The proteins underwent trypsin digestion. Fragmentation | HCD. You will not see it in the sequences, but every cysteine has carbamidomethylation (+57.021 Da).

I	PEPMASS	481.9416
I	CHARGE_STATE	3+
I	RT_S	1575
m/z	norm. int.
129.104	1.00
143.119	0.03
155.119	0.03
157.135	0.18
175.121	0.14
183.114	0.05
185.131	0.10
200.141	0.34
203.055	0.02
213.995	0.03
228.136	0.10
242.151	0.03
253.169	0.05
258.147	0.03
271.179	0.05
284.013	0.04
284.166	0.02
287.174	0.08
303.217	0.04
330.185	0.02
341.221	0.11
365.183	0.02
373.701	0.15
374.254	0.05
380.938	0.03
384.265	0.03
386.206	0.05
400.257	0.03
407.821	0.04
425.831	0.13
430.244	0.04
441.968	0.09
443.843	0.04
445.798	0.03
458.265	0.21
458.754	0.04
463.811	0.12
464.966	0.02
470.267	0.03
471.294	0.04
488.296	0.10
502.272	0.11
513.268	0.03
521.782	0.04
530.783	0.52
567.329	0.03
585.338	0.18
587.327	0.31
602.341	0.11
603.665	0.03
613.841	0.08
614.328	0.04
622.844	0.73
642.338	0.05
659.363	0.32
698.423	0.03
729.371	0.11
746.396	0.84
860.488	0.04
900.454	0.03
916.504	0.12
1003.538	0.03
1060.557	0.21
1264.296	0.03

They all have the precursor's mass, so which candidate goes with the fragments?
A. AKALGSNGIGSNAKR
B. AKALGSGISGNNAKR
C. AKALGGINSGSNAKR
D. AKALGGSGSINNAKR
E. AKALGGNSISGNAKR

Answer: B

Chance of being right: 0.99
Ion assignments:
internal AL-CO 157.135
y1 175.121
b2-NH3 183.114
internal AL 185.131
b2 200.141
internal ALG 242.151
b3-H2O 253.169
internal LGS 258.147
b3 271.179
b7-H2O^2+ 284.166
y2 303.217
y6^2+ 330.185
y7^2+ 373.701
y3 374.254
b4 384.265
y8^2+ 430.244
y14^3+ 458.265
y9^2+ 458.754
y4 488.296
y10^2+ 502.272
y11-H2O^2+ 521.782
y11^2+ 530.783
b7-H2O 567.329
b7 585.338
y12^2+ 587.327
y5 602.341
y13-H2O^2+ 613.841
y13-NH3^2+ 614.328
y13^2+ 622.844
y6-NH3 642.338
y6 659.363
b8 698.423
y7-NH3 729.371
y7 746.396
y9 916.504
y10 1003.538
y11 1060.557